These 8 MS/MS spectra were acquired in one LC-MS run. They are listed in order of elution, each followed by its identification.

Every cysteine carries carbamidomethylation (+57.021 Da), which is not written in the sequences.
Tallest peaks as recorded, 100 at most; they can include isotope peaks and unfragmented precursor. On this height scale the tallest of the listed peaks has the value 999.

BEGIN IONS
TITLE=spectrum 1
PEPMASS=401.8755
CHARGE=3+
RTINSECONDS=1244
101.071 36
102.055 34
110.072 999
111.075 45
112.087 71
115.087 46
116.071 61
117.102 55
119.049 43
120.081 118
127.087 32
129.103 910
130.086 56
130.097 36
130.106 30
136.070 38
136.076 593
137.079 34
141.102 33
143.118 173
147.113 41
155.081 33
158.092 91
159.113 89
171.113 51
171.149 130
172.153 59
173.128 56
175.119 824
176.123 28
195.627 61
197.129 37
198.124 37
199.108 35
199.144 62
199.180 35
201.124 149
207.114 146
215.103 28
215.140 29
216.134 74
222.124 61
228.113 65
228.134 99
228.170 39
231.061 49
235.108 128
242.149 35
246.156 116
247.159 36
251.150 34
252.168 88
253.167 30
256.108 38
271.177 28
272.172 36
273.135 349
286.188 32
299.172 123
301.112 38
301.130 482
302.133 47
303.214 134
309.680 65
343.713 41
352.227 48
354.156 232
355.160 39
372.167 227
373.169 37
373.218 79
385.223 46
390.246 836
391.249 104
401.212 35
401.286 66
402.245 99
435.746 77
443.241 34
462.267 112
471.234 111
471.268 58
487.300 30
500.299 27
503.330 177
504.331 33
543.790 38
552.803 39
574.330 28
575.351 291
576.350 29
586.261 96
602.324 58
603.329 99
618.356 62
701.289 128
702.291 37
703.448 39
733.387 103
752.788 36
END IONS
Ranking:
* HYAVDDISKR | firm
Modified residues: none
Precursor error: +0.2 ppm
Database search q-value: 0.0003
Identified fragments:
| m/z | ion |
|---|---|
| 110.072 | immonium H |
| 111.075 | immonium H M+1 |
| 112.087 | immonium R-NH3 |
| 136.076 | immonium Y |
| 137.079 | immonium Y M+1 |
| 143.118 | internal AV-CO |
| 158.092 | y1-NH3 |
| 171.113 | internal AV |
| 173.128 | internal IS-CO |
| 175.119 | y1 |
| 176.123 | y1 M+1 |
| 195.627 | y3(2+) |
| 198.124 | internal SK-H2O |
| 201.124 | internal IS |
| 207.114 | internal YA-CO |
| 215.103 | internal VD |
| 216.134 | internal SK |
| 231.061 | internal DD |
| 235.108 | internal YA |
| 252.168 | y4(2+) |
| 273.135 | a2 |
| 286.188 | y2-NH3 |
| 301.130 | b2 |
| 302.133 | b2 M+1 |
| 303.214 | y2 |
| 309.680 | y5(2+) |
| 354.156 | b3-H2O |
| 355.160 | b3-H2O M+1 |
| 372.167 | b3 |
| 373.169 | b3 M+1 |
| 373.218 | y3-NH3 |
| 390.246 | y3 |
| 391.249 | y3 M+1 |
| 443.241 | y8-H2O(2+) |
| 471.234 | b4 |
| 503.330 | y4 |
| 504.331 | y4 M+1 |
| 586.261 | b5 |
| 618.356 | y5 |
| 701.289 | b6 |
| 702.291 | b6 M+1 |
| 733.387 | y6 |

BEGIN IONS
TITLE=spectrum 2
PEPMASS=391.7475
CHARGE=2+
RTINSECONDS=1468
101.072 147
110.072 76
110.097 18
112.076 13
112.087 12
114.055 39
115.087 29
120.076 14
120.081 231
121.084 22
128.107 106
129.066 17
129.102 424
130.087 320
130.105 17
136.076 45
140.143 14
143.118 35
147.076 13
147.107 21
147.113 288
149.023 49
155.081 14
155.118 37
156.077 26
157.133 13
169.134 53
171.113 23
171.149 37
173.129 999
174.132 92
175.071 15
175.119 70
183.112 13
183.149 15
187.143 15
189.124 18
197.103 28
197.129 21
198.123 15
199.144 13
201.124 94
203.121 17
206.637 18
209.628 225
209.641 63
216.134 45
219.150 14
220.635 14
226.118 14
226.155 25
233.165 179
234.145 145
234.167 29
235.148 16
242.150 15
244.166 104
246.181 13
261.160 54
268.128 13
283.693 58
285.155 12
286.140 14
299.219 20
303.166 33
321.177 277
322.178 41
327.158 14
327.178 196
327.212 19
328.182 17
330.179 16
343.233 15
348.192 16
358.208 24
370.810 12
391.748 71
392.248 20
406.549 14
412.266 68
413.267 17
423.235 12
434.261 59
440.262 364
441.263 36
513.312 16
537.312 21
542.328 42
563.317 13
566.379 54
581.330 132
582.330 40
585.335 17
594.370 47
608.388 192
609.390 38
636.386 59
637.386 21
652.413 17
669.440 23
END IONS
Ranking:
* (+42.01)-AGRLPVK | firm
Modified residues: acetylation on the N-terminus
Precursor error: -0.7 ppm
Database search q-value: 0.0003
Identified fragments:
| m/z | ion |
|---|---|
| 112.087 | immonium R-NH3 |
| 114.055 | b1 |
| 129.102 | y1-H2O |
| 130.087 | y1-NH3 |
| 130.105 | y1-H2O M+1 |
| 147.113 | y1 |
| 220.635 | b4(2+) |
| 246.181 | y2 |
| 327.178 | b3 |
| 327.212 | internal GRL |
| 328.182 | b3 M+1 |
| 343.233 | y3 |
| 391.748 | p(2+) |
| 392.248 | p(2+) M+1 |
| 412.266 | a4 |
| 413.267 | a4 M+1 |
| 423.235 | b4-NH3 |
| 440.262 | b4 |
| 441.263 | b4 M+1 |
| 537.312 | b5 |
| 608.388 | a6 |
| 609.390 | a6 M+1 |
| 636.386 | b6 |
| 637.386 | b6 M+1 |
| 652.413 | y6-NH3 |
| 669.440 | y6 |

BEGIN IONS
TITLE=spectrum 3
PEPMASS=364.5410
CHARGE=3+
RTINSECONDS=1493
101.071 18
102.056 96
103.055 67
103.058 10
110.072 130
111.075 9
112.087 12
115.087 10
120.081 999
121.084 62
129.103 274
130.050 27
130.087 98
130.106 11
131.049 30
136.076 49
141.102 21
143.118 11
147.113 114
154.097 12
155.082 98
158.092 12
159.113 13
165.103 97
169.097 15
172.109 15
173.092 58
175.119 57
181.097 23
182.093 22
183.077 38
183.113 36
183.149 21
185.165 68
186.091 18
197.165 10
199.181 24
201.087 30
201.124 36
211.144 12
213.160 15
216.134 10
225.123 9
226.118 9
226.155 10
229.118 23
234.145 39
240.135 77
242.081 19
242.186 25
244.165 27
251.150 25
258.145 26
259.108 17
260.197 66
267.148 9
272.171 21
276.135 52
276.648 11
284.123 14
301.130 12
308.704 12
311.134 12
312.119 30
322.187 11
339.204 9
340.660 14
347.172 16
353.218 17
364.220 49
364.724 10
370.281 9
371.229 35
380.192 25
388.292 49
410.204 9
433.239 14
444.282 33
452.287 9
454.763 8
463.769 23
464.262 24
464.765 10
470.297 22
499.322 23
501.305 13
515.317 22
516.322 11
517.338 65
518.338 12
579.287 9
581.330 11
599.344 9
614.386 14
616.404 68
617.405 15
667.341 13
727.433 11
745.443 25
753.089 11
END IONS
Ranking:
* FQAEVEKLK | firm
Modified residues: none
Precursor error: -1.0 ppm
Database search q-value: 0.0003
Identified fragments:
| m/z | ion |
|---|---|
| 101.071 | immonium Q |
| 102.056 | immonium E |
| 103.058 | immonium E M+1 |
| 120.081 | immonium F |
| 121.084 | immonium F M+1 |
| 129.103 | y1-H2O |
| 130.087 | y1-NH3 |
| 130.106 | y1-H2O M+1 |
| 147.113 | y1 |
| 173.092 | internal AE-CO |
| 183.077 | internal AE-H2O |
| 201.087 | internal AE |
| 201.124 | internal EV-CO |
| 229.118 | internal EV |
| 240.135 | internal EK-H2O |
| 242.186 | y2-H2O |
| 258.145 | internal EK |
| 259.108 | b2-NH3 |
| 260.197 | y2 |
| 276.135 | b2 |
| 308.704 | y5(2+) |
| 347.172 | b3 |
| 353.218 | internal EKL-H2O |
| 370.281 | y3-H2O |
| 371.229 | internal EKL |
| 388.292 | y3 |
| 463.769 | y8-H2O(2+) |
| 464.262 | y8-NH3(2+) |
| 464.765 | y8-NH3(2+) M+1 |
| 470.297 | internal VEKL |
| 499.322 | y4-H2O |
| 517.338 | y4 |
| 518.338 | y4 M+1 |
| 616.404 | y5 |
| 617.405 | y5 M+1 |
| 727.433 | y6-H2O |
| 745.443 | y6 |

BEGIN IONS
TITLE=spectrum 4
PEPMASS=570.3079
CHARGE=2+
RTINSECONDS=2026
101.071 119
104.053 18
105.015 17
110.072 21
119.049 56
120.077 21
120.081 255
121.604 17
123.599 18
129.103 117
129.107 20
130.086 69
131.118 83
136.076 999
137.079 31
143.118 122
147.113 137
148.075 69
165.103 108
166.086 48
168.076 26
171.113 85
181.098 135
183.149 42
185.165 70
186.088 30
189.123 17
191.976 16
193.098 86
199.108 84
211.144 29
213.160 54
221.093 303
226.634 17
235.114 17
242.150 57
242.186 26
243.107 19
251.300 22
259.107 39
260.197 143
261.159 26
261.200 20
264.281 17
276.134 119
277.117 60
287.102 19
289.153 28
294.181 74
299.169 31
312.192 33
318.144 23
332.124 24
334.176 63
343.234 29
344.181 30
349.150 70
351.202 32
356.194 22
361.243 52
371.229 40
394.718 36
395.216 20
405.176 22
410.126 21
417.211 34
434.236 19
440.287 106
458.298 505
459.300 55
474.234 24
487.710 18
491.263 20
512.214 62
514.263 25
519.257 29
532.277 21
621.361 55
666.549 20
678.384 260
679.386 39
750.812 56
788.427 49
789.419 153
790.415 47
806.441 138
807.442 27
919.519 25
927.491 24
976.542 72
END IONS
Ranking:
* YGIQGYPTIK | firm
Modified residues: none
Precursor error: -0.9 ppm
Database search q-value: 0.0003
Identified fragments:
| m/z | ion |
|---|---|
| 101.071 | immonium Q |
| 129.103 | y1-H2O |
| 130.086 | y1-NH3 |
| 136.076 | immonium Y |
| 137.079 | immonium Y M+1 |
| 143.118 | internal GI-CO |
| 147.113 | y1 |
| 171.113 | internal GI |
| 181.098 | internal PT-H2O |
| 186.088 | internal QG |
| 193.098 | a2 |
| 199.108 | internal PT |
| 221.093 | b2 |
| 242.150 | internal IQ |
| 242.186 | y2-H2O |
| 260.197 | y2 |
| 261.200 | y2 M+1 |
| 294.181 | internal PTI-H2O |
| 299.169 | internal GIQ |
| 312.192 | internal PTI |
| 318.144 | internal GYP |
| 334.176 | b3 |
| 343.234 | y3-H2O |
| 349.150 | internal QGY |
| 356.194 | internal GIQG |
| 361.243 | y3 |
| 394.718 | y7-H2O(2+) |
| 395.216 | y7-H2O(2+) M+1 |
| 440.287 | y4-H2O |
| 458.298 | y4 |
| 459.300 | y4 M+1 |
| 491.263 | a5 |
| 519.257 | b5 |
| 621.361 | y5 |
| 678.384 | y6 |
| 679.386 | y6 M+1 |
| 788.427 | y7-H2O |
| 789.419 | y7-NH3 |
| 806.441 | y7 |
| 807.442 | y7 M+1 |
| 919.519 | y8 |
| 976.542 | y9 |

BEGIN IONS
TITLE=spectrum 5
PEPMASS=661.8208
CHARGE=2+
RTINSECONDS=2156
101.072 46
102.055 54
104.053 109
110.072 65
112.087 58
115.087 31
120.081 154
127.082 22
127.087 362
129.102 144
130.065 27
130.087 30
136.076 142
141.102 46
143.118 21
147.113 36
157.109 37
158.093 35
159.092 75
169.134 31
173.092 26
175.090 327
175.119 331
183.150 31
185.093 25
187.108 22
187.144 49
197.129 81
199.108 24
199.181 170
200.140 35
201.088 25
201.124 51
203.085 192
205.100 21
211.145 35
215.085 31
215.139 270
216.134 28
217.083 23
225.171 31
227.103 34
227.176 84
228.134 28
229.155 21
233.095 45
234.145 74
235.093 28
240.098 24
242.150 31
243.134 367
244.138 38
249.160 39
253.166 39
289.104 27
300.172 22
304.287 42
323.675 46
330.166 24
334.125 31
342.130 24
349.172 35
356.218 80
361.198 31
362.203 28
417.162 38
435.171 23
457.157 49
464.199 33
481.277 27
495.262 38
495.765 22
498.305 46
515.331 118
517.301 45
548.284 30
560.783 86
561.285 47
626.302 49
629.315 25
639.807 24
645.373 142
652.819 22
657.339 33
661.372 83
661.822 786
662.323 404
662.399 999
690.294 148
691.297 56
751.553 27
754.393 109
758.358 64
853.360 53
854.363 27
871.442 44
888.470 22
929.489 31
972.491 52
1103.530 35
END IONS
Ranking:
* AMMTLEEWRR | firm
Modified residues: none
Precursor error: -0.0 ppm
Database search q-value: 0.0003
Identified fragments:
| m/z | ion |
|---|---|
| 102.055 | immonium E |
| 104.053 | immonium M |
| 112.087 | immonium R-NH3 |
| 157.109 | y1-H2O |
| 158.093 | y1-NH3 |
| 159.092 | immonium W |
| 175.090 | a2 |
| 175.119 | y1 |
| 203.085 | b2 |
| 334.125 | b3 |
| 417.162 | b4-H2O |
| 435.171 | b4 |
| 495.262 | y7(2+) |
| 495.765 | y7(2+) M+1 |
| 517.301 | y3 |
| 560.783 | y8(2+) |
| 561.285 | y8(2+) M+1 |
| 626.302 | y9(2+) |
| 629.315 | y4-NH3 |
| 652.819 | p-H2O(2+) |
| 661.822 | p(2+) |
| 662.323 | p(2+) M+1 |
| 758.358 | y5-NH3 |
| 871.442 | y6-NH3 |
| 888.470 | y6 |
| 972.491 | y7-NH3 |
| 1103.530 | y8-NH3 |

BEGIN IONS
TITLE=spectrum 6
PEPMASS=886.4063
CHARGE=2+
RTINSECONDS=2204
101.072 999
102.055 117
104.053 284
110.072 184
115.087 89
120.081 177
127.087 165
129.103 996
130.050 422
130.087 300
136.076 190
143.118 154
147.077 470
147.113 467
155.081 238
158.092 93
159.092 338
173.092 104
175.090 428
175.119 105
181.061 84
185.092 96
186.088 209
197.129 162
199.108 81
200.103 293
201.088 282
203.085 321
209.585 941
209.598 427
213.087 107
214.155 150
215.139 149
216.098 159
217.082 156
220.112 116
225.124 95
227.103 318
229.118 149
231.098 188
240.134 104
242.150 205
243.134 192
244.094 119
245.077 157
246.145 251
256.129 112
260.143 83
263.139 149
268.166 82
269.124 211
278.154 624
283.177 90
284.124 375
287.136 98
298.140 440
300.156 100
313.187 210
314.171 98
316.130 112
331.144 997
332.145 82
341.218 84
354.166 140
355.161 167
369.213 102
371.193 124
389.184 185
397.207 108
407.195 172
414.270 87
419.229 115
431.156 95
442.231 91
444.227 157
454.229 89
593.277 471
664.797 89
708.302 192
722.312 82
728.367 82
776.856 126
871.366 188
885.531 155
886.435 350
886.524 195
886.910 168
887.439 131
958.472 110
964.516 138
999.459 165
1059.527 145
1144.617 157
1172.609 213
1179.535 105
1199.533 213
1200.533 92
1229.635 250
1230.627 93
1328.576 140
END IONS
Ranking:
* MAQLEAEKYDWEMK | firm
Modified residues: none
Precursor error: +1.3 ppm
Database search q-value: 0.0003
Identified fragments:
| m/z | ion |
|---|---|
| 101.072 | immonium Q |
| 102.055 | immonium E |
| 104.053 | immonium M |
| 129.103 | y1-H2O |
| 130.087 | y1-NH3 |
| 136.076 | immonium Y |
| 147.113 | y1 |
| 159.092 | immonium W |
| 175.090 | a2 |
| 203.085 | b2 |
| 260.143 | y2-H2O |
| 278.154 | y2 |
| 313.187 | internal AQL |
| 314.171 | internal LEA |
| 331.144 | b3 |
| 332.145 | b3 M+1 |
| 371.193 | internal QLE |
| 389.184 | y3-H2O |
| 407.195 | y3 |
| 431.156 | internal DWE |
| 442.231 | internal AQLE |
| 444.227 | b4 |
| 593.277 | y4 |
| 664.797 | y10(2+) |
| 708.302 | y5 |
| 776.856 | y12-NH3(2+) |
| 871.366 | y6 |
| 999.459 | y7 |
| 1179.535 | b10 |
| 1199.533 | y9 |
| 1200.533 | y9 M+1 |
| 1328.576 | y10 |

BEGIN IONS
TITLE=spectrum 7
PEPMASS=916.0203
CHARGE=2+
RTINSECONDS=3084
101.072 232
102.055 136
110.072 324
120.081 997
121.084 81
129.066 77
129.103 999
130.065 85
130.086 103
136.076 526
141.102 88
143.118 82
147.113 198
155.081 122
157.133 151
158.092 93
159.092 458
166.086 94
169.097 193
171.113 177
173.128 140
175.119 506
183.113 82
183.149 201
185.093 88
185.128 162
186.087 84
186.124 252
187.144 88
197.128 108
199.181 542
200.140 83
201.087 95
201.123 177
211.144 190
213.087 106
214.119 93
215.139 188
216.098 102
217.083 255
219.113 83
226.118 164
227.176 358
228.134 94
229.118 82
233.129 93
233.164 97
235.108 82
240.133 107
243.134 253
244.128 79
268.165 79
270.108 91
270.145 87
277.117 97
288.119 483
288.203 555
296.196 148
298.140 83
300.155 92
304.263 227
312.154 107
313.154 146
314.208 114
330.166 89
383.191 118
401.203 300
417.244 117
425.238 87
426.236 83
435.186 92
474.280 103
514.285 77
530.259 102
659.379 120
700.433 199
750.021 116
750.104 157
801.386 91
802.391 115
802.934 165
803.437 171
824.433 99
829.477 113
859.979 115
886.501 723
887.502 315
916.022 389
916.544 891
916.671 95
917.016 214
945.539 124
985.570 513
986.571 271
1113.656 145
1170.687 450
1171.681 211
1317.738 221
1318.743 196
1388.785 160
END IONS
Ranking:
* LLSEAFGKVGEGLIELR | firm
Modified residues: none
Precursor error: +0.5 ppm
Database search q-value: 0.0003
Identified fragments:
| m/z | ion |
|---|---|
| 102.055 | immonium E |
| 120.081 | immonium F |
| 121.084 | immonium F M+1 |
| 158.092 | y1-NH3 |
| 175.119 | y1 |
| 199.181 | a2 |
| 227.176 | b2 |
| 270.108 | internal SEA-H2O |
| 288.119 | internal SEA |
| 288.203 | y2 |
| 296.196 | b3-H2O |
| 300.155 | internal EGL |
| 312.154 | internal LSE-H2O |
| 314.208 | b3 |
| 330.166 | internal LSE |
| 401.203 | internal LSEA |
| 417.244 | y3 |
| 425.238 | b4-H2O |
| 435.186 | internal SEAF |
| 514.285 | b5 |
| 659.379 | y12(2+) |
| 700.433 | y6 |
| 802.934 | y15(2+) |
| 803.437 | y15(2+) M+1 |
| 829.477 | y7 |
| 886.501 | y8 |
| 887.502 | y8 M+1 |
| 916.022 | p(2+) |
| 945.539 | b9 |
| 985.570 | y9 |
| 986.571 | y9 M+1 |
| 1113.656 | y10 |
| 1170.687 | y11 |
| 1171.681 | y11 M+1 |
| 1317.738 | y12 |
| 1318.743 | y12 M+1 |
| 1388.785 | y13 |

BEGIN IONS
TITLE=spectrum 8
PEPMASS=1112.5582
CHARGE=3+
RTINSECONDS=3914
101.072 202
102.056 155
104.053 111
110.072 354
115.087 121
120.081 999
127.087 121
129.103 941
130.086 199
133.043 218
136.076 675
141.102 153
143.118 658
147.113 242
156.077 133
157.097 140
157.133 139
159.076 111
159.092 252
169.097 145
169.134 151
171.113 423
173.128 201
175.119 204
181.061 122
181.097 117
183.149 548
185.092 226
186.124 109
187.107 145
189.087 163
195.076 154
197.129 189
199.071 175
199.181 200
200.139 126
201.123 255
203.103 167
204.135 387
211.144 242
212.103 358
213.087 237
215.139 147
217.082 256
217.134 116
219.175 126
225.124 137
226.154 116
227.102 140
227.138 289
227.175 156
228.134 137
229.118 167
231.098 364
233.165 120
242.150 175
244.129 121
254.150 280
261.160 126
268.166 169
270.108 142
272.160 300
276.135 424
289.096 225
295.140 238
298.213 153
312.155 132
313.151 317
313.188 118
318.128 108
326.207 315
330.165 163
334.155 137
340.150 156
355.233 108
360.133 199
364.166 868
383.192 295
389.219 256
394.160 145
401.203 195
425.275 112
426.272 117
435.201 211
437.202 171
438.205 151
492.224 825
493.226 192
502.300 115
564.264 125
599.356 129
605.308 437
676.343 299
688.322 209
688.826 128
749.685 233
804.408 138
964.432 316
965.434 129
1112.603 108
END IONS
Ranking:
* AVTEYGPIIFQLLASELDPNTVCQALGACGK | good
Modified residues: only the fixed ones
Precursor error: -1.5 ppm
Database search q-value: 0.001
Identified fragments:
| m/z | ion |
|---|---|
| 101.072 | immonium Q |
| 102.056 | immonium E |
| 120.081 | immonium F |
| 129.103 | y1-H2O |
| 130.086 | y1-NH3 |
| 133.043 | immonium C(cam) |
| 136.076 | immonium Y |
| 143.118 | a2 |
| 147.113 | y1 |
| 171.113 | b2 |
| 186.124 | y2-H2O |
| 187.107 | y2-NH3 |
| 204.135 | y2 |
| 242.150 | internal ALG |
| 254.150 | b3-H2O |
| 268.166 | internal GPI |
| 272.160 | b3 |
| 289.096 | internal GAC |
| 295.140 | internal PNT-H2O |
| 298.213 | internal LLA |
| 313.151 | internal PNT |
| 313.188 | internal QAL |
| 330.165 | y7-NH3(2+) |
| 355.233 | internal QLL |
| 360.133 | internal CQA |
| 364.166 | y3 |
| 383.192 | b4-H2O |
| 389.219 | internal IFQ |
| 394.160 | internal TEY |
| 401.203 | b4 |
| 426.272 | internal QLLA |
| 435.201 | y4 |
| 492.224 | y5 |
| 493.226 | internal VTEY |
| 502.300 | internal IIFQ |
| 564.264 | b5 |
| 599.356 | internal PIIFQ |
| 605.308 | y6 |
| 676.343 | y7 |
| 688.322 | y13(2+) |
| 688.826 | y13(2+) M+1 |
| 804.408 | y8 |
| 964.432 | y9 |
| 965.434 | y9 M+1 |

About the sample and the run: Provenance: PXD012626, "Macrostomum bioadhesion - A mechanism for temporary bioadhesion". Organism(s): Macrostomum lignano. Conditions of this sample: strain: DV1. Cleaved with trypsin. These are HCD spectra acquired on Q Exactive.